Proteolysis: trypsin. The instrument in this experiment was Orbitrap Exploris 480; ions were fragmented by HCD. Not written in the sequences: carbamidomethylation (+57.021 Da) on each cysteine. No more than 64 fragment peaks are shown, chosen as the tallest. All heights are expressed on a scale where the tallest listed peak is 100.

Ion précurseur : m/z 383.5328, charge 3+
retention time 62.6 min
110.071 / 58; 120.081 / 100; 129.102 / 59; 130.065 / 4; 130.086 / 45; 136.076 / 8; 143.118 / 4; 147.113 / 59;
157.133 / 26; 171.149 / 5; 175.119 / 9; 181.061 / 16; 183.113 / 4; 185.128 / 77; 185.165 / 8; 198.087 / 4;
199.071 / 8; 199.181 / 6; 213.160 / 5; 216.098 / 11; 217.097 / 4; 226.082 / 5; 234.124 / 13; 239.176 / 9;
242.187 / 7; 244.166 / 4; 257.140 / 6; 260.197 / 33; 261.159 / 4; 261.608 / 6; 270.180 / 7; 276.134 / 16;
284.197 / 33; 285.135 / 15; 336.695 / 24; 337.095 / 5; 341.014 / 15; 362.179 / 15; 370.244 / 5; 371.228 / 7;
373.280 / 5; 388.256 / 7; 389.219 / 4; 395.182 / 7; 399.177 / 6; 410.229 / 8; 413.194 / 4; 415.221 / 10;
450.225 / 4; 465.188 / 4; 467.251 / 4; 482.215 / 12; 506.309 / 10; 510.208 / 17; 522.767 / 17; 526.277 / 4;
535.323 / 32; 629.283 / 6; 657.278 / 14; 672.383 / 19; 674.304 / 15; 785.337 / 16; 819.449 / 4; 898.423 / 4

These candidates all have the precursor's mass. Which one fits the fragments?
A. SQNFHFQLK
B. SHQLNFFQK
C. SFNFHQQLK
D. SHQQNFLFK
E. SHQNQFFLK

(A)
Matched ions (b and y): 10 for A, 1 for B, 3 for C, 1 for D and 2 for E.

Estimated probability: 0.99
Explained peaks: 120.081 = F immonium; 129.102 = y1-H2O; 147.113 = y1; 110.071 = H immonium; 130.086 = y1-NH3; 260.197 = y2; 535.323 = y4; 336.695 = y5^2; 672.383 = y5; 522.767 = y8-NH3^2; 276.134 = internal FQ; 285.135 = internal FH; 216.098 = b2; 410.229 = y6^2; 199.071 = b2-NH3; 371.228 = y3-NH3; 242.187 = y2-H2O; 388.256 = y3; 399.177 = internal NFH; 257.140 = internal FH-CO; 370.244 = y3-H2O; 819.449 = y6; 413.194 = internal HFQ; 467.251 = y7^2; 526.277 = internal HFQL; 198.087 = b2-H2O; 389.219 = internal FQL